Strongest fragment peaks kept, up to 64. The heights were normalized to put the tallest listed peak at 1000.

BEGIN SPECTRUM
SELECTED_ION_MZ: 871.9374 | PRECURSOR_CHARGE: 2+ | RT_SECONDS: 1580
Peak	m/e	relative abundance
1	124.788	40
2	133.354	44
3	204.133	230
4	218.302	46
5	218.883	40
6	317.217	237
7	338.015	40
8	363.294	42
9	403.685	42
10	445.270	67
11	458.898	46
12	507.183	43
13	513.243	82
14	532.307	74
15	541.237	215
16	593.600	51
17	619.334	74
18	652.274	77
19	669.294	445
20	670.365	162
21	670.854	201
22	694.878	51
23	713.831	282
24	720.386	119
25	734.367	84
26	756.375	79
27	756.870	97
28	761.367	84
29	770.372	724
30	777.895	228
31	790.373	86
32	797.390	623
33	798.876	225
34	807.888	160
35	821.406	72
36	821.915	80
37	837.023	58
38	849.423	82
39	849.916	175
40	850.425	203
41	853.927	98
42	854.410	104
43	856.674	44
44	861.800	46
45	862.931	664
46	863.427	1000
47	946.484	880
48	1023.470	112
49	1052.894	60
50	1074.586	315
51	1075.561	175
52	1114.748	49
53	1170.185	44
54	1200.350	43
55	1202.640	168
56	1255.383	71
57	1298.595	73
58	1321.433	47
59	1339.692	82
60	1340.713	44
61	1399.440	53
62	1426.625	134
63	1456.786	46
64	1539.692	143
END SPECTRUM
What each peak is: 204.133: y2, 317.217: y3, 445.270: y4, 513.243: a5, 532.307: y5, 541.237: b5, 619.334: y6, 652.274: b6-NH3, 669.294: b6, 670.365: y12 2+, 713.831: b13 2+, 720.386: y7, 734.367: y13 2+, 761.367: b14-H2O 2+, 770.372: b14 2+, 777.895: y14 2+, 790.373: b15-NH3 2+, 797.390: b7, 798.876: b15 2+, 821.406: y15 2+, 849.423: y8, 862.931: prec-H2O 2+, 863.427: prec-NH3 2+, 946.484: y9, 1023.470: b9, 1074.586: y10, 1202.640: y11, 1298.595: b12, 1339.692: y12
Call: TSSQHQKPETSSQIGK (0.99)
Chemical formula: C71H119N23O28 | Protein match: Eukaryotic translation initiation factor 4 gamma (tif471, Q10475) | Species: Schizosaccharomyces pombe | Observed mass: 1741.860 Da | Stretches of unproven order: none

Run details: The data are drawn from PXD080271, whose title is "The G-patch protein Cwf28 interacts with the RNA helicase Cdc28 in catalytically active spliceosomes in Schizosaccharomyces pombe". Sample origin: Schizosaccharomyces pombe. Sample details: strain: h- cwf28-TAP::KanMX4; genotype: Cwf28 C-terminally TAP-tagged; material: tandem affinity purification eluate from cells; treatment: bait: Cwf28-TAP; medium: YE + 5S, 32 °C; extract: tandem affinity purification, tryptic digest. The proteins underwent trypsin digestion. Mass spectrometer LTQ Orbitrap Elite, fragmentation HCD.